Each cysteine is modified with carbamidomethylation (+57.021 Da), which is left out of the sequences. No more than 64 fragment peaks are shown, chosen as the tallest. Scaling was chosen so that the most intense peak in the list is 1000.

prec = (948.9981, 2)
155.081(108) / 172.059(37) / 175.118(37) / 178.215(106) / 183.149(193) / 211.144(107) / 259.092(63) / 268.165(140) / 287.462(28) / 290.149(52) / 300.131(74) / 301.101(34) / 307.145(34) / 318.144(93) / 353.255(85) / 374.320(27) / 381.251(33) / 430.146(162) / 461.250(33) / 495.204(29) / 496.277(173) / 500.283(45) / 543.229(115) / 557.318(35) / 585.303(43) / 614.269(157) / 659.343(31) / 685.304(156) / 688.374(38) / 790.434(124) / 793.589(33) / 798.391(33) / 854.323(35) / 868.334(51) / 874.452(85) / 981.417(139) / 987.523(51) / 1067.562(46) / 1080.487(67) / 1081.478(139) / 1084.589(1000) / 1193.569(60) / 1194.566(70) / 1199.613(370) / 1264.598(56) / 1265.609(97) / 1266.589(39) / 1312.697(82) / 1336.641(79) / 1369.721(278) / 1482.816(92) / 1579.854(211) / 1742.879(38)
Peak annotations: 175.118 [y1 +R]; 461.250 [y4 +ATN]; 688.374 [y6 +NL]; 874.452 [y7 +W]; 1084.589 [y9 +PI]; 1199.613 [y10 +D]; 1312.697 [y11 +I]; 1369.721 [y12 +G]; 1482.816 [y13 +L]; 1579.854 [y14 +P]; 790.434 [y14++]; 155.081 [b2 +GP]; 318.144 [b3 +Y]; 585.303 [b6 +PLG]; 1067.562 [y9-NH3]; 300.131 [b3-H2O]; 290.149 [a3]; 183.149 [internal PL-CO]; 211.144 [internal PL]; 268.165 [internal PLG]; 381.251 [internal PLGI]; 496.277 [internal PLGID]
Plausible peptides: {"GPYPLGIDPIWNLATNR": 0.99}
Calculated mass: 1895.9894 Da
Precursor mass error: -4.1 ppm
Backbone bonds with an ion: 11 of 16
Residues the ladder does not order: G1-P2, P9-I10, N12-L13, A14-N16

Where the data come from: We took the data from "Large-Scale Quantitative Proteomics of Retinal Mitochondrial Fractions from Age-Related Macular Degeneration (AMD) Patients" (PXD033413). organism=Homo sapiens. Recorded for this sample: material: retinal pigment epithelium, organelle-enriched fraction; clinical group: early AMD (Minnesota Grading System stage 2). Digestion protease: trypsin. Spectrometer: Orbitrap Fusion Lumos.